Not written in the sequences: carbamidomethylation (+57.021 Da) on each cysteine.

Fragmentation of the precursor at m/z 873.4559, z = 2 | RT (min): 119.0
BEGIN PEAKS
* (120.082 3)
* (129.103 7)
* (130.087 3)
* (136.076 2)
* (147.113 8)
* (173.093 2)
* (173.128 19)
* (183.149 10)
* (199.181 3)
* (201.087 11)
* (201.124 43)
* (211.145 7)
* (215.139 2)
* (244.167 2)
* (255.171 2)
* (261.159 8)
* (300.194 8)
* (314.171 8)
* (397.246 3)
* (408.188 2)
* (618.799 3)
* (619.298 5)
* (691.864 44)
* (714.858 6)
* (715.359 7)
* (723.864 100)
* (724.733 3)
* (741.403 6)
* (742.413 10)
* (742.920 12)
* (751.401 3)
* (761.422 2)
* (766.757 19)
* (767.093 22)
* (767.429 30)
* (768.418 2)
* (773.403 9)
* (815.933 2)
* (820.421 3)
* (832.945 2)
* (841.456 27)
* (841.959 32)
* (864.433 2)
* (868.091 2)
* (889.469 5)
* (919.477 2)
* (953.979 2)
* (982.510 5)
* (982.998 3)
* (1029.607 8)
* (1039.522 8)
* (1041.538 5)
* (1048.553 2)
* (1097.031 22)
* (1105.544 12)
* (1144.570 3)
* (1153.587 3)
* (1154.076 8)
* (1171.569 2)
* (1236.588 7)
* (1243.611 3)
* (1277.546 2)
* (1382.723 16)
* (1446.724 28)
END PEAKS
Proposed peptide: SLVPLMGEVRQQM[Oxidation]GGK
Conf.: 99%
Lower-ranked matches: nothing close
Chemical formula: C73H128N22O23S2
Share of listed intensity explained: 65%
Bonds covered: 10 of 15
Protein: Guanidino acid hydrolase, mitochondrial (AGMAT, Q9BSE5)
Species: Homo sapiens
Observed mass: 1744.897 Da
Order not fixed by the main ion series: S1-L2, G7-E8, R10-Q12
Peak assignments: y1-H2O+ 129.103, y1-NH3+ 130.087, y1+ 147.113, a2+ 173.128, internal PL-CO 183.149, b2+ 201.124, internal PL 211.145, y3+ 261.159, b3+ 300.194, b4+ 397.246, y4+ 408.188, y11++ 618.799, y13-CH4SO++ 691.864, y13-H2O++ 714.858, y13-NH3++ 715.359, y13++ 723.864, y14-CH4SO++ 741.403, y14++ 773.403, y7+ 820.421, prec-CH4SO++ 841.456, prec-CH4SO++ iso1 841.959, y8+ 919.477, y10+ 1105.544, y11+ 1236.588, y13-CH4SO+ 1382.723, y13+ 1446.724

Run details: The sample was prepared from Homo sapiens. The enzyme used for digestion was trypsin. Method used for fragmentation: HCD.